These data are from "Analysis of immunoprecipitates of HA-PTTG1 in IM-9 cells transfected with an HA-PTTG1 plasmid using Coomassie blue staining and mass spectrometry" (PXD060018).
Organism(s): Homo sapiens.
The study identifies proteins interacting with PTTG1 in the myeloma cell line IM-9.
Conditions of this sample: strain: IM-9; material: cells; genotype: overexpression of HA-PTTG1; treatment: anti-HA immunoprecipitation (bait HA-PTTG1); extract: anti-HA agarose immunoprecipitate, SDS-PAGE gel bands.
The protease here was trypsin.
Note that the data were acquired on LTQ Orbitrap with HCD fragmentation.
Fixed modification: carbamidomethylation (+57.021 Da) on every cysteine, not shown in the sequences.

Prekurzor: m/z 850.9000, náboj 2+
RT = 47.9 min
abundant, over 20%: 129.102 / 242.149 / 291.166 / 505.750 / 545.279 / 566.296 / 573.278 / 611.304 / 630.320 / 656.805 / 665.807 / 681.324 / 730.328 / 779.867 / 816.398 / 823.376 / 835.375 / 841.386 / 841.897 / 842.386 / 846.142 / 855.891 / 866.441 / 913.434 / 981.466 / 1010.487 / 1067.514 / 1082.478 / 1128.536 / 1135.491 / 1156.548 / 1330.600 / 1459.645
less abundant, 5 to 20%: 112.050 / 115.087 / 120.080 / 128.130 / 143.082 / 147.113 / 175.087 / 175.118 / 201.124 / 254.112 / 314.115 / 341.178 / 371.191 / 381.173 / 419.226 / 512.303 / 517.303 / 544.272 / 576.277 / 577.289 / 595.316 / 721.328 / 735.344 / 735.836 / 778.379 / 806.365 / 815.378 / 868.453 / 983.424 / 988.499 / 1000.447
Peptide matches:
- AAVEW[Oxidation]FDGKDFQGSK	0.90
Formula: C77H109N19O25
Calculated monoisotopic mass: 1699.7842 Da
Precursor error: +0.7 ppm
Intensity explained: 51%
Protein: RNA-binding protein EWS (EWSR1, Q01844)
Order taken from the database: G8-K9, G13-S14
Assigned peaks:
| m/z | ion |
|---|---|
| 115.09 | a2 |
| 120.08 | imm. F |
| 129.10 | y1-18 |
| 143.08 | b2 |
| 147.11 | y1 |
| 242.15 | b3 |
| 291.17 | y3 |
| 371.19 | b4 |
| 419.23 | y4 |
| 566.30 | y5 |
| 573.28 | b5 |
| 656.81 | y11-18^2+ |
| 665.81 | y11^2+ |
| 681.32 | y6 |
| 721.33 | y12-18^2+ |
| 730.33 | y12^2+ |
| 779.87 | y13^2+ |
| 806.37 | y14-18^2+ |
| 815.38 | y14^2+ |
| 835.38 | b7 |
| 841.90 | precursor-18^2+ |
| 842.39 | precursor-17^2+ |
| 866.44 | y8 |
| 981.47 | y9 |
| 1128.54 | y10 |
| 1135.49 | b10 |
| 1330.60 | y11 |
| 1459.65 | y12 |